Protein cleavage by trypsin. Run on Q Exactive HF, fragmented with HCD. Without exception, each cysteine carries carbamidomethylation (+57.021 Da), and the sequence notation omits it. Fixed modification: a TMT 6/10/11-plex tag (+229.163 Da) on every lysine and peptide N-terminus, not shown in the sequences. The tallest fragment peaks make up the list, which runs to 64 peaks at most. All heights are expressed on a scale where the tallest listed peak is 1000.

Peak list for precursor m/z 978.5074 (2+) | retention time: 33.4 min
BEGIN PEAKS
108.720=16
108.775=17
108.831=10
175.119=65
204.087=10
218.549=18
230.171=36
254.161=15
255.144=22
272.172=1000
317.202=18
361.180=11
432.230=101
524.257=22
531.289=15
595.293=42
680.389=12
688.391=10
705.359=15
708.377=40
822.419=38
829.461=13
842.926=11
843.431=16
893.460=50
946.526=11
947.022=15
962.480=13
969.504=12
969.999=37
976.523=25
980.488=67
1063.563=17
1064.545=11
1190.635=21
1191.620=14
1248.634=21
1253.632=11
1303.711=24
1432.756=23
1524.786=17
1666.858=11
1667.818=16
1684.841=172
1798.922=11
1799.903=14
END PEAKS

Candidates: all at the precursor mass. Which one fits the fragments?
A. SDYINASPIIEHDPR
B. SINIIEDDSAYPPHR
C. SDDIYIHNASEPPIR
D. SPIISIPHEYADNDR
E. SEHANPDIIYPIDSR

It is A, SDYINASPIIEHDPR. The matched b and y ions number 19 for A, 2 for B, 4 for C, 3 for D and 3 for E.

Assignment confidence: almost certain
Annotation:
y1	175.119
intact tag	230.171
y2-H2O	254.161
y2-NH3	255.144
y2	272.172
b1	317.202
b2	432.230
y4	524.257
b3	595.293
int PIIEHD	705.359
b4	708.377
b5	822.419
b13 2+	842.926
b13 2+ 13C	843.431
b6	893.460
b7-H2O	962.480
precursor-H2O 2+	969.504
precursor-NH3 2+	969.999
y8	976.523
b7	980.488
y9	1063.563
b9	1190.635
y11	1248.634
b10	1303.711
b11	1432.756
y13	1524.786
b13-NH3	1667.818
b13	1684.841